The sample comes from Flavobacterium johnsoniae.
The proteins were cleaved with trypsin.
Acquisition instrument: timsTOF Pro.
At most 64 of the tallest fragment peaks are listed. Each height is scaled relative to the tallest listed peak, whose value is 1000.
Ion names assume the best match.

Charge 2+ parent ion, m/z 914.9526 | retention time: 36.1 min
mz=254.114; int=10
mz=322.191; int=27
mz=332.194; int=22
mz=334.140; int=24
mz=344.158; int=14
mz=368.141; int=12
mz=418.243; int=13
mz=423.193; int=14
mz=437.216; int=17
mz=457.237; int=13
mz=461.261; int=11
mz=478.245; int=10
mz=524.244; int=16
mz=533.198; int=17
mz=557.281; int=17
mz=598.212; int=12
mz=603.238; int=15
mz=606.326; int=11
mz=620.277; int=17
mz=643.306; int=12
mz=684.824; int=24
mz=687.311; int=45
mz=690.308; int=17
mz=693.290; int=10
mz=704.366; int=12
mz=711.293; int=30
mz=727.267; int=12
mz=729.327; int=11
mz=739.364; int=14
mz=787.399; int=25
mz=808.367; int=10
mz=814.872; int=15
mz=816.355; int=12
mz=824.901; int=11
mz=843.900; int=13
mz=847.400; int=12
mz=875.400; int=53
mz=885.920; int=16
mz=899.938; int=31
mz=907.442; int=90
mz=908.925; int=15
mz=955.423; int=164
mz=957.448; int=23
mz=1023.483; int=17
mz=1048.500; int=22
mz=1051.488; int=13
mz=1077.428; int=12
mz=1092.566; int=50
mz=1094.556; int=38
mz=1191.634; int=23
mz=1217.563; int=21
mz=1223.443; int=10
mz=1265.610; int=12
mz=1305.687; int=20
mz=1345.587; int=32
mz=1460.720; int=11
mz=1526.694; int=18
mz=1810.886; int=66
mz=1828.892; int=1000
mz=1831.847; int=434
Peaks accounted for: 418.243 is y3; 1092.566 is y8; 1191.634 is y9; 1305.687 is y10; 423.193 is b4; 524.244 is b5; 1051.488 is b9; 1526.694 is b13; 1460.720 is y12-NH3; 334.140 is b3-H2O; 620.277 is b6-H2O; 847.400 is b8-H2O
Top candidate: STYATNVQWNVFDKR
ID confidence: 90%
Close rivals: none close
PTMs: none; Intensity explained: 8%; Bonds covered: 7 of 14; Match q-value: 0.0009; Protein match: TonB-dependent Receptor Plug Domain (SAMN05444388_10978, A0A1M5S0F2); Species: Flavobacterium johnsoniae; Termini: one end was not made by the enzyme; Order not shown by the fragments: S1-A4, Q8-W9, N10-F12, K14-R15